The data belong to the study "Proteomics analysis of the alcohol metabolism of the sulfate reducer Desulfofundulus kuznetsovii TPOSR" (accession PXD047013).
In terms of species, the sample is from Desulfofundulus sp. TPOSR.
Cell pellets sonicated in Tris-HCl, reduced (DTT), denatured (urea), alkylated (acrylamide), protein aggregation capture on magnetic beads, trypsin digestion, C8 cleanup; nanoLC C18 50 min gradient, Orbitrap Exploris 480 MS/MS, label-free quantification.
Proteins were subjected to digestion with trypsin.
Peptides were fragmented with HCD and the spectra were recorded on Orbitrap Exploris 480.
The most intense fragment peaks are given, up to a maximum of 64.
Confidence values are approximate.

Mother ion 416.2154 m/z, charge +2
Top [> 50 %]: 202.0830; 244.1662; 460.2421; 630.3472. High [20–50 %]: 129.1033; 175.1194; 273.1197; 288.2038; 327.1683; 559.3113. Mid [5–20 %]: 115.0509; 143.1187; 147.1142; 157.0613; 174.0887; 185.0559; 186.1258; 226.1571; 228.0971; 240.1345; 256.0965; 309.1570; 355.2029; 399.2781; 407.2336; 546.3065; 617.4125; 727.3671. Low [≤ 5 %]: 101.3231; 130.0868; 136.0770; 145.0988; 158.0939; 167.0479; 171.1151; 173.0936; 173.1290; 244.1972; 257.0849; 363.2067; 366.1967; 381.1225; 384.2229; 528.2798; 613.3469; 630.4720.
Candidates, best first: {"SNAVSEPK": "99%"}
Formula: C34H58N10O14
Calculated mass: 830.4134 Da
Error: +3.4 ppm
Share of listed intensity explained: 64%
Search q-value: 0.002
Protein: Dissimilatory sulfite reductase beta subunit (SAMN02745219_00873, A0A1M6DA33)
Measured neutral mass: 830.416 Da
Assignments: 129.1033 y1-H2O; 130.0868 y1-NH3; 143.1187 int AV-CO; 147.1142 y1; 171.1151 int AV; 174.0887 a2; 185.0559 b2-NH3; 202.0830 b2; 226.1571 y2-H2O; 244.1662 y2; 256.0965 b3-NH3; 273.1197 b3; 355.2029 y3-H2O; 460.2421 y4; 559.3113 y5; 630.3472 y6; 727.3671 y7-NH3